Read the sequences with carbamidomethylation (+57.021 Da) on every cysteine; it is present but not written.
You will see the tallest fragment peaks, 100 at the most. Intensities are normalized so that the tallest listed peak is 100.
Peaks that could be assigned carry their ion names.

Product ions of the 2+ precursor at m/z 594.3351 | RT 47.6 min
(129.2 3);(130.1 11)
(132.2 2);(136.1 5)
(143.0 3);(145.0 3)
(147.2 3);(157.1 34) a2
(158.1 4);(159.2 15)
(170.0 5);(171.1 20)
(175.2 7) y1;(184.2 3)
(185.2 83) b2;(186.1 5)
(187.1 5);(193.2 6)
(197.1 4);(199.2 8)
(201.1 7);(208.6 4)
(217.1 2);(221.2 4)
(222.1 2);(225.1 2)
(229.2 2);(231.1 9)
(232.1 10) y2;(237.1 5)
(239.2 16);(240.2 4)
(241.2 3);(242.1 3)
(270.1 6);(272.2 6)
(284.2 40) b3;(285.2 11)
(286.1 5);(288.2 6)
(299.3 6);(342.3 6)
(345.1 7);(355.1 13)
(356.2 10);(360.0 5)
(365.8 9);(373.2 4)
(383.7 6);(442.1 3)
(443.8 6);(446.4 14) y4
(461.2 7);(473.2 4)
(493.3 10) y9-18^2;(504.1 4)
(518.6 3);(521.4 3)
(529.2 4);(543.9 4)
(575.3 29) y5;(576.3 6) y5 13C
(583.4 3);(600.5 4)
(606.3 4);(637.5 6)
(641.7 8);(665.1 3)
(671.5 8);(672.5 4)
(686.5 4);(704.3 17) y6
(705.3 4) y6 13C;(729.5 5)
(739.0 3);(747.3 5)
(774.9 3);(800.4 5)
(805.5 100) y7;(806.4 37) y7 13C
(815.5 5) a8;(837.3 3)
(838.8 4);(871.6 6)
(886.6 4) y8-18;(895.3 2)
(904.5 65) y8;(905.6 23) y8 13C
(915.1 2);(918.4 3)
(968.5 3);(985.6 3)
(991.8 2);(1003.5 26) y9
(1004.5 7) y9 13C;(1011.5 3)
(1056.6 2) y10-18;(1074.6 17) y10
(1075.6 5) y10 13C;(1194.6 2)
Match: LAVVTEETLGR
Conf.: very high
Modifications: none; Calculated monoisotopic mass: 1186.6558 Da; Precursor error: -0.1 ppm; Explained intensity: 58%; Bonds covered: 9 of 10; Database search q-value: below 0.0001; From protein: Glycerate kinase (MSMEG_2528, A0QVC7); Protein positions: 229-239; Taxon: Mycolicibacterium smegmatis

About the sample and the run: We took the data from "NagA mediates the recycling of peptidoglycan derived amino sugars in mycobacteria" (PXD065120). This one is from Mycolicibacterium smegmatis. The sample: material: whole cells; medium: Middlebrook 7H9; time: mid-exponential phase (OD600 0.8); genotype: wild type. Enzyme: trypsin. The spectra were recorded on Orbitrap Fusion. Fragment m/z values are accurate only to about 0.5.